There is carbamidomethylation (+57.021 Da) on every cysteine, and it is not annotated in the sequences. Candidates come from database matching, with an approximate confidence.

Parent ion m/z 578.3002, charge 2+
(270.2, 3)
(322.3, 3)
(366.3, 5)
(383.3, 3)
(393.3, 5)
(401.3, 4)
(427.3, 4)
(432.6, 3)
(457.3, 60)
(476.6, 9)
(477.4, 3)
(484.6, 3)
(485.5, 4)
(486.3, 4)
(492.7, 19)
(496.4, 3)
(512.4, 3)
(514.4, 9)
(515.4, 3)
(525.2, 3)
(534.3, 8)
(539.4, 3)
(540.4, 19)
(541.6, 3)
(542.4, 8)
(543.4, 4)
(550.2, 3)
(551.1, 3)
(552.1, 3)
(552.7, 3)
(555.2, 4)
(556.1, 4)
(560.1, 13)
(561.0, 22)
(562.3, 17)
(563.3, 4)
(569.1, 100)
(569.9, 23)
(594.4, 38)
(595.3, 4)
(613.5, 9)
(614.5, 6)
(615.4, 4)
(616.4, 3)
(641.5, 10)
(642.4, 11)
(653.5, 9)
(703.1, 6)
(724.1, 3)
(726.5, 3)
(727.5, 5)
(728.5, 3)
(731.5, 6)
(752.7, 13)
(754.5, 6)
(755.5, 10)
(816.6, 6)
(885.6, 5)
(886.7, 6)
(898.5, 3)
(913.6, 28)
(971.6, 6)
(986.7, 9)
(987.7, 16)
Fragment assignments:
* 569.1 = precursor-H2O++
* 457.3 = y7++
* 913.6 = y7+
* 540.4 = y4+
* 492.7 = y8++
* 653.5 = y5+
* 971.6 = b9+
* 393.3 = y3+
What it could be:
  GNAPYIFAHR(+10) 99%
Chemical formula: C47[13C]6H76N12[15N]4O13
Error: -0.2 ppm
Intensity explained: 39%
Source protein: Uncharacterized protein (NWMN_0984, A0A0H3KFR4)
Protein positions: 43-52
Organism: Staphylococcus aureus
Order not shown by the fragments: G1-N2, P4-Y5, A8-H9

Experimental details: Organism of origin: Staphylococcus aureus subsp. aureus str. Newman. Glass-bead lysis, TCEP reduction, iodoacetamide alkylation, tryptic in-solution digest, C18 ZipTip desalting; nanoLC (20 cm C18, 180 min acetonitrile gradient) on Orbitrap Elite/Velos Pro, full scan at 60,000 resolution, top-20 CID MS/MS in ion trap. Digest: trypsin. Dissociation method: CID. MS2 resolution: low (0.5 m/z tolerance).